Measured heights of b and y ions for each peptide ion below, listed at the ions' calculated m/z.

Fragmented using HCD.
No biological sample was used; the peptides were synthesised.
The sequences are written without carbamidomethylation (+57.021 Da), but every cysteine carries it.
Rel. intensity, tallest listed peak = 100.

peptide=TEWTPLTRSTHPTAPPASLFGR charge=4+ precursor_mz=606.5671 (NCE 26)
    731.724 100.0 y20³⁺
    231.098 35.9 b2
    790.397 27.5 b14²⁺
    422.737 22.4 y8²⁺
    669.697 20.6 y19³⁺
    379.209 14.1 y3
    636.015 13.0 y18³⁺
    579.325 11.9 y5
    953.518 11.3 y18²⁺
    844.468 10.9 y8
    557.306 10.5 y11²⁺
    747.415 9.8 y7
    966.484 8.8 b18²⁺
    492.293 6.2 y4
    175.119 5.5 y1
    922.968 5.4 b17²⁺
    774.738 4.4 y21³⁺
    650.362 3.4 y6
    527.267 3.3 b14³⁺
    915.505 3.2 y9
    754.878 3.0 b13²⁺
    731.376 2.9 b20³⁺

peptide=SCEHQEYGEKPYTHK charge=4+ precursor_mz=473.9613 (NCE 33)
    645.336 100.0 y5
    147.113 33.2 y1
    480.251 29.2 y8²⁺
    561.783 28.8 y9²⁺
    323.171 28.7 y5²⁺
    602.602 24.2 y14³⁺
    248.070 21.2 b2
    284.172 20.3 y2
    385.219 17.9 y3
    548.283 15.9 y4
    771.273 15.4 b6
    549.258 11.9 y13³⁺
    514.171 11.7 b4
    690.333 11.7 y11²⁺
    506.244 10.7 y12³⁺
    642.230 10.2 b5
    626.304 9.3 y10²⁺
    387.219 8.8 y6²⁺
    773.430 8.3 y6
    758.863 7.6 y12²⁺
    959.495 6.2 y8
    386.140 5.9 b6²⁺
    991.357 5.8 b8
    1120.400 5.7 b9
    321.619 4.7 b5²⁺
    257.589 3.1 b4²⁺
    902.473 3.1 y7
    934.336 2.5 b7
    374.857 1.9 y9³⁺
    582.911 1.9 b14³⁺

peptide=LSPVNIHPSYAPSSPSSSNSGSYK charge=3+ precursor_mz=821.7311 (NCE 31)
    1013.453 100.0 y10
    507.230 92.4 y10²⁺
    642.789 38.8 y13²⁺
    916.401 37.7 y9
    201.123 33.1 b2
    1284.570 32.3 y13
    829.369 29.7 y8
    1179.616 24.3 b11
    1132.035 23.8 y22²⁺
    1187.517 20.5 y12
    1100.485 19.5 y11
    550.746 18.9 y11²⁺
    742.337 17.7 y7
    541.262 16.7 y5
    761.430 15.6 b7
    1702.755 11.5 y17
    655.305 11.0 y6
    454.230 10.4 y4
    310.176 7.7 y2
    147.113 6.4 y1
    1175.551 6.2 y23²⁺
    511.287 5.7 b5
    920.411 5.5 y18²⁺
    1108.579 5.4 b10
    851.881 4.9 y17²⁺
    1033.974 4.9 y20²⁺
    1033.993 4.9 b21²⁺
    1355.607 4.7 y14
    624.372 4.6 b6
    678.307 4.4 y14²⁺
    1450.733 4.3 b14
    1083.509 4.2 y21²⁺
    397.208 4.1 y3
    1363.700 2.2 b13
    1605.703 1.7 y16
    298.176 1.4 b3
    590.311 1.4 b11²⁺
    858.483 1.3 b8
    1077.509 1.1 b22²⁺
    1518.671 1.0 y15
    458.704 0.9 y9²⁺